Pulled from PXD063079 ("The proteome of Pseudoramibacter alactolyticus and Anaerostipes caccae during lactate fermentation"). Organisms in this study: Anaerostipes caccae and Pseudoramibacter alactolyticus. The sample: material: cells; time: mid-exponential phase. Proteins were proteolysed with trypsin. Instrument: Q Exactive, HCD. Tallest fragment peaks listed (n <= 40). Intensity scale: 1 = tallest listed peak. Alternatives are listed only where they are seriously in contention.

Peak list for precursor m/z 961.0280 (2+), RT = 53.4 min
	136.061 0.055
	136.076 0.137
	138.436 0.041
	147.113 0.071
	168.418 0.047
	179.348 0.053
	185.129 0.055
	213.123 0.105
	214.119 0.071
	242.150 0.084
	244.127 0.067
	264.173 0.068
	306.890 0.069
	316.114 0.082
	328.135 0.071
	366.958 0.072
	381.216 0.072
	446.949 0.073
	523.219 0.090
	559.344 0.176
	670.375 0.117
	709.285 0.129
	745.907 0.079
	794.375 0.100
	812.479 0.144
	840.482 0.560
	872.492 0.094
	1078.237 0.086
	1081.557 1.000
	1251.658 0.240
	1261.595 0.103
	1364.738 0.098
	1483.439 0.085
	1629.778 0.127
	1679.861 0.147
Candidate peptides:
  KLAEDLGIPFYDGELLK, 0.90
Formula: C90H141N19O27
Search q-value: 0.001
Neutral mass: 1920.041 Da
Stretches of unproven order: K1-L2, A3-D5, G7-I8, P9-D12, G13-L16
Peak assignments:
* 136.076 = imm(Y)
* 147.113 = y1
* 185.129 = int(LA)
* 316.114 = int(AED)
* 523.219 = int(PFYD)
* 559.344 = y5
* 670.375 = b6
* 709.285 = int(PFYDGE)
* 840.482 = b8
* 1081.557 = y9
* 1251.658 = y11
* 1364.738 = y12
* 1679.861 = y15